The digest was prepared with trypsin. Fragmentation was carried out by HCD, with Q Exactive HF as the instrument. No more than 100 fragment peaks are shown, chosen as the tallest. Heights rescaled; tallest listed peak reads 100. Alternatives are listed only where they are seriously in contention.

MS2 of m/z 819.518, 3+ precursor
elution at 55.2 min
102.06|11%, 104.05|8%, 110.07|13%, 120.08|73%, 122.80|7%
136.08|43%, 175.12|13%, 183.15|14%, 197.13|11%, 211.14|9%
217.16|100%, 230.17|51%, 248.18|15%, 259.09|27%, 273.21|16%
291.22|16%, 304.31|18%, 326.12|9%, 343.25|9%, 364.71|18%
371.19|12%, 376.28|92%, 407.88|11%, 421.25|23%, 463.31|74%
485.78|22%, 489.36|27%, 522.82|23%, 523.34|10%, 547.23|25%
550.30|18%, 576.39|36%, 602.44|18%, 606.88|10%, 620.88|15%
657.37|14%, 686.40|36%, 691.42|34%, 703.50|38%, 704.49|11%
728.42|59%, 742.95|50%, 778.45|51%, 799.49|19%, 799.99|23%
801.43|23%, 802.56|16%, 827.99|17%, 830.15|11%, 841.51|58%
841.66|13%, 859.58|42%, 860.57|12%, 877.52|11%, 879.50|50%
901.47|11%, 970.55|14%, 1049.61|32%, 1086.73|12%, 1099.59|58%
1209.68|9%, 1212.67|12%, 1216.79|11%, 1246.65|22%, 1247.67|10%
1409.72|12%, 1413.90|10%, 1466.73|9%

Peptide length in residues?
16 residues.

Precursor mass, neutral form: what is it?
Mass (neutral) 2455.532 Da, computed as (m/z − 1.00728) × 3.

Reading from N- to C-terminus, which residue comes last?
Residue: lysine (K).

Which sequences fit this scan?
(+229.16)-SC(+57.02)K(+229.16)PIPVMLLGVTLLK(+229.16)
Confidence in the match: almost certain, 99%

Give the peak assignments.
y1 376.28 | whole tag 230.17 | b9^2 742.95 | y6 859.58 | y4 703.50 | b8^2 686.40 | y2 489.36 | b10^2+i 799.99 | b5^2 522.82 | b10^2 799.49 | y3 602.44 | b11^2 827.99 | y5 802.56 | b7^2 620.88 | y9 1216.79 | b12^2 877.52 | immonium M 104.05
Probably co-isolated: (+229.16)-IDAQAIEEFYGLTSDISK(+229.16) (3+, m/z 820.12): y2 463.31 | y3 576.39 | b4 657.37 | y4 691.42 | b5 728.42 | y5 778.45 | y6 879.50 | b7 970.55 | y8 1049.61 | b8 1099.59 | y9 1212.67 | b9 1246.65 | b10 1409.72